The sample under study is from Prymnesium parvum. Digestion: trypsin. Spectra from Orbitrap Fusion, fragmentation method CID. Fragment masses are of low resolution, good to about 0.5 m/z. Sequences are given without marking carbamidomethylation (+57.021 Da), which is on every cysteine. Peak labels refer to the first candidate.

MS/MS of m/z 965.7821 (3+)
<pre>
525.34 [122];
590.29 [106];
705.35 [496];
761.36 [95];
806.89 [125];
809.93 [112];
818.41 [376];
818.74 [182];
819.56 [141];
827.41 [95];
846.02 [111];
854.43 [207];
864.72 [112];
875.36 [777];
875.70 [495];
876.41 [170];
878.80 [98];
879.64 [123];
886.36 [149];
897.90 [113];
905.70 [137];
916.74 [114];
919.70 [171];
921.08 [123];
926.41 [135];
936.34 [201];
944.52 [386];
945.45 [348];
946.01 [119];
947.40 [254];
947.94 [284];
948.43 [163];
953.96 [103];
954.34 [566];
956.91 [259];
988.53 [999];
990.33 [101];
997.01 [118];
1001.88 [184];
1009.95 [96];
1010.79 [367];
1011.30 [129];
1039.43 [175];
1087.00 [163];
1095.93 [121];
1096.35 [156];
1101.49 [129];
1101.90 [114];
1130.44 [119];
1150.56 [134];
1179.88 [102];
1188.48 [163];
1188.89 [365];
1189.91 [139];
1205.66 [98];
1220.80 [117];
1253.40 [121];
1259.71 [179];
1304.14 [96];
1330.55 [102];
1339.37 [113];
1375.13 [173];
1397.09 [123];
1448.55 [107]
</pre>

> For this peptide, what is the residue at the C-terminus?
Lysine, K.

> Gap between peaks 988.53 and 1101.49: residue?
Gap: 112.96 | Match: leucine or isoleucine (L/I) | Residue mass: 113.08

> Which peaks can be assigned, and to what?
* 590.29 = y6
* 705.35 = y7
* 818.41 = y8
* 875.36 = y9
* 988.53 = y10
* 1101.49 = y11
* 1188.48 = y12
* 1259.71 = y13
* 886.36 = b9
* 1448.55 = b15
* 854.43 = b18++
* 897.90 = b19++
* 954.34 = b20++
* 1010.79 = b21++
* 1039.43 = b22++
* 1096.35 = b23++
* 1304.14 = b27++
* 1375.13 = b29++

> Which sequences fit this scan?
ARGEAMQAASDASDSGMASIIGLDAETAAK, near certain, 99%

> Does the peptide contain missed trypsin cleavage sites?
Number missed: 1, directly after R2.

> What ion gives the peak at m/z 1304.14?
The ion b27++ accounts for m/z 1304.14: the first 27 residues (ARGEAMQAASDASDSGMASIIGLDAET), charge 2+.

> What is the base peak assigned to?
Ion y10 is the peak at m/z 988.53: the last 10 residues (IGLDAETAAK), charge 1+.